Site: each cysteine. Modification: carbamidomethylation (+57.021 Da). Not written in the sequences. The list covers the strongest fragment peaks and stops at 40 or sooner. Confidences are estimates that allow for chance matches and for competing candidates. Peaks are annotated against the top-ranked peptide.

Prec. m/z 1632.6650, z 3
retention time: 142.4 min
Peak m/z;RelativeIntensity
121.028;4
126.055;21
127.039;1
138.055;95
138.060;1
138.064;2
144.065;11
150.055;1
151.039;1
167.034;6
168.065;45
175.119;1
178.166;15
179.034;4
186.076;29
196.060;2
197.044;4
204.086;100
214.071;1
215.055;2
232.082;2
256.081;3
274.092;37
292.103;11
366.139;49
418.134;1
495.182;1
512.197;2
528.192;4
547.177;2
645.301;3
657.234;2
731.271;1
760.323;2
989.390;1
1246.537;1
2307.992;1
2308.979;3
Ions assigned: no ion series assigned
Putative IDs: no peptide assigned

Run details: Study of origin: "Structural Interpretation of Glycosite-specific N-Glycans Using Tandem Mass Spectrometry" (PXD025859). Sample conditions: organism: Mus musculus; material: brain; treatment: untreated; extract: C18 desalting, MAX then HILIC glycopeptide enrichment. Digestion was done with trypsin. Data were collected with HCD fragmentation on Orbitrap Fusion Lumos.